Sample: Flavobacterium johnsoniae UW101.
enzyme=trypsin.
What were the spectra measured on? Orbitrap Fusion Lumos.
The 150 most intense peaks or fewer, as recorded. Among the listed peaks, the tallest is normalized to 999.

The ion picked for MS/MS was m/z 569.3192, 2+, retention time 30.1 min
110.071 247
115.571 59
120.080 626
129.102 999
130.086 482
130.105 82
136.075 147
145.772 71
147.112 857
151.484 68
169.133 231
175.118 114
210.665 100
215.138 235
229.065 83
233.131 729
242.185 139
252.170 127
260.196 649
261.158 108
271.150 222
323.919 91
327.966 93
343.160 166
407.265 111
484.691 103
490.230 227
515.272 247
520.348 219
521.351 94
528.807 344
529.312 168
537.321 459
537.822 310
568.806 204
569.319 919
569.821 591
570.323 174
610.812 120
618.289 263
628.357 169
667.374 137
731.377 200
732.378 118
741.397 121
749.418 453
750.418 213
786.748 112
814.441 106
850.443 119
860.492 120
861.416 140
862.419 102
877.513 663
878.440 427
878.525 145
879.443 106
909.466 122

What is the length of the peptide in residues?
Peptide length = 9 residues.

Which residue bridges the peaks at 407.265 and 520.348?
The spacing of 113.083 matches leucine or isoleucine (L/I), whose residue mass is 113.084.

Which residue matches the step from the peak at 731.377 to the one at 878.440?
The interval measures 147.063 and matches phenylalanine (F), residue mass 147.068.

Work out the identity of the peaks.
immonium F (120.08) | y1-H2O (129.10) | y1-NH3 (130.09) | y1-H2O+i (130.11) | y1 (147.11) | a2 (233.13) | y2-H2O (242.19) | y2 (260.20) | int(LF) (261.16) | int(NDL) (343.16) | y3 (407.27) | int(NDLF) (490.23) | y4 (520.35) | y4+i (521.35) | p-CH4SO^2 (537.32) | p-CH4SO^2+i (537.82) | p^2 (569.32) | p^2+i (569.82) | p^2+2i (570.32) | b5 (618.29) | b6-CH4SO (667.37) | b6 (731.38) | b6+i (732.38) | y6 (749.42) | y6+i (750.42) | b7-CH4SO (814.44) | a7 (850.44) | y7-NH3 (860.49) | b7-NH3 (861.42) | b7-NH3+i (862.42) | y7 (877.51) | b7 (878.44) | b7+i (879.44)

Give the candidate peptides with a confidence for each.
M[Oxidation]LKNDLFLK
Assignment confidence: 99%

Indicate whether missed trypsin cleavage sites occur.
1, C-terminal to K3.